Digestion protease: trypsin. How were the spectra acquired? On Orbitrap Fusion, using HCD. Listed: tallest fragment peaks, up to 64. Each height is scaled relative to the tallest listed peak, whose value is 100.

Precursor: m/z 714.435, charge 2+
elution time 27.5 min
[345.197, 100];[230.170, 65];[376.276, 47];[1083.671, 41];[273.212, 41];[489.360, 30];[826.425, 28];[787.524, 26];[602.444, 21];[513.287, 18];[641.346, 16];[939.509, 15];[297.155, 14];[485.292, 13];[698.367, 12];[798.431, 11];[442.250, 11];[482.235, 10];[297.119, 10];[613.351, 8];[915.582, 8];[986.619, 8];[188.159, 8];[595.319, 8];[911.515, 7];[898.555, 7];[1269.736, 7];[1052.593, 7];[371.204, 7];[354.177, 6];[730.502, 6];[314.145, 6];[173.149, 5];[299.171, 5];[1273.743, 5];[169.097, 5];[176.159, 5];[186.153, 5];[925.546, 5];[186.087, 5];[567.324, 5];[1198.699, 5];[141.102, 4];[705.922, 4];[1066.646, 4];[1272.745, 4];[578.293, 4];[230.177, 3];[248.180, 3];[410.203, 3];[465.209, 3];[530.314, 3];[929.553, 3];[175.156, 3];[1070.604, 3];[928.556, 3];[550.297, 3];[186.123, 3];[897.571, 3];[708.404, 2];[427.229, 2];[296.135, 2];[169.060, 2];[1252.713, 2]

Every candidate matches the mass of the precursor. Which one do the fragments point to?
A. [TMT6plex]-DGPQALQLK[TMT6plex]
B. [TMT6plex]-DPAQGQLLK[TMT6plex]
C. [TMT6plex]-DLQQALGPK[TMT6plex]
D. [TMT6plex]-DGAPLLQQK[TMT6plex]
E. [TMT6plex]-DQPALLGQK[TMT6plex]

Answer: B
Per candidate, the matched b and y ions number 8 for A, 16 for B, 4 for C, 4 for D and 6 for E.

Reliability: 0.99
Peaks accounted for: int PA-28 = 141.10, int PA = 169.10, int QG = 186.09, whole tag = 230.17, int PAQ = 297.16, int GQL = 299.17, int QGQ = 314.15, b1 = 345.20, int PAQG = 354.18, y1 = 376.28, int QGQL = 427.23, b2 = 442.25, int PAQGQ = 482.24, a3 = 485.29, y2 = 489.36, b3 = 513.29, int PAQGQL = 595.32, y3 = 602.44, a4 = 613.35, b4 = 641.35, b5 = 698.37, precursor-17^2 = 705.92, y4 = 730.50, y5 = 787.52, a6 = 798.43, b6 = 826.43, y6-17 = 898.56, a7 = 911.52, y6 = 915.58, b7 = 939.51, y7 = 986.62, b8 = 1052.59, y8-17 = 1066.65, y8 = 1083.67